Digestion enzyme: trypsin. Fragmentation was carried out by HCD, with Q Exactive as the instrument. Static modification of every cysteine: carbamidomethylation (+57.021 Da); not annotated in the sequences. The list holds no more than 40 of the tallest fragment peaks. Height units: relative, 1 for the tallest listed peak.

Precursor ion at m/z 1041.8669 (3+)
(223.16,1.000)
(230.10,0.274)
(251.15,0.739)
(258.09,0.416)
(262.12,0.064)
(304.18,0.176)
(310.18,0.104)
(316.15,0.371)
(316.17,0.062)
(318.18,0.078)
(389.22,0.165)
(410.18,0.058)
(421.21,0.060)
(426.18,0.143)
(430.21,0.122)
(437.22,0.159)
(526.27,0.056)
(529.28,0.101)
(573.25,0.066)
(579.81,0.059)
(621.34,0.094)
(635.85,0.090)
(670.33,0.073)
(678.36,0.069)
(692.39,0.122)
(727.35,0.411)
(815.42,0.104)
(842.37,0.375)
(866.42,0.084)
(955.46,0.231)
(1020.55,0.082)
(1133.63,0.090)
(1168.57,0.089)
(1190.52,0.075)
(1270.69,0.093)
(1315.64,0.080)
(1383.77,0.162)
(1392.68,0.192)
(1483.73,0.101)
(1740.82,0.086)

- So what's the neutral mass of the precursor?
  3122.579 Da, obtained as 3 × (m/z − 1.00728).

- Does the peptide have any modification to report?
  Yes, as follows: deamidation on N22.

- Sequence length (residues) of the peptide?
  30 amino acid residues.

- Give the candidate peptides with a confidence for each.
  HIADLAGHKDVILPCPAFNVIN[Deamidated]GGSHAGNK, probability 0.99

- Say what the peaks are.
  223.16 → a2
230.10 → int(PC-CO)
251.15 → b2
258.09 → int(PC)
262.12 → int(FN)
304.18 → b3-H2O
316.17 → int(PAF)
318.18 → y3
389.22 → y4
426.18 → int(PCPA)
430.21 → int(PAFN)
437.22 → b4
526.27 → y5
529.28 → int(PAFNV)
573.25 → int(PCPAF)
621.34 → b6
635.85 → b12^2
670.33 → y7
678.36 → b7
692.39 → b13^2
727.35 → y8
815.42 → b8
842.37 → y9
955.46 → y10
1168.57 → y12
1270.69 → b12
1315.64 → y13
1383.77 → b13
1483.73 → y15
1740.82 → y17

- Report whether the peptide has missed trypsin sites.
  1 found, after K9.

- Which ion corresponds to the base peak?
  The m/z 223.16 peak is a2, meaning the first 2 residues (HI), charge 1+, minus CO.